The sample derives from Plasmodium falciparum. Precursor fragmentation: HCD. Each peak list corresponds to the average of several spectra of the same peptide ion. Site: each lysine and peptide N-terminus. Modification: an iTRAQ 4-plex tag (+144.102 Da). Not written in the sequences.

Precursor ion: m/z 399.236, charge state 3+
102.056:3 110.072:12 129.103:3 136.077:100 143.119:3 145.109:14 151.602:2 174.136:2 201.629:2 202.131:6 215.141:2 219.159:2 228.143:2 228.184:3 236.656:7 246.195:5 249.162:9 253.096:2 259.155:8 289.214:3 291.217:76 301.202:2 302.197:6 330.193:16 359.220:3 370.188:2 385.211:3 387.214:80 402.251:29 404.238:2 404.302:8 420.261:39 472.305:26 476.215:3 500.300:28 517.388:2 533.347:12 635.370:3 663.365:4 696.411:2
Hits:
#1 GQGIYIEK 99%
Modifications: only the fixed ones | Elemental formula: C49[13C]6H90N12[15N]2O15 | Share of listed intensity explained: 84% | From protein: Glideosome-associated protein 50 (GAP50, Q8I2X3)
Annotation:
- 291.217: y1
- 420.261: y2
- 533.347: y3
- 696.411: y4
- 202.131: b1
- 330.193: b2
- 387.214: b3
- 500.300: b4
- 663.365: b5
- 402.251: y2-H2O
- 201.629: y2-H2O(2+)
- 370.188: b3-NH3
- 174.136: a1
- 302.197: a2
- 359.220: a3
- 472.305: a4
- 635.370: a5
- 102.056: imm. E
- 136.077: imm. Y
- 145.109: intact tag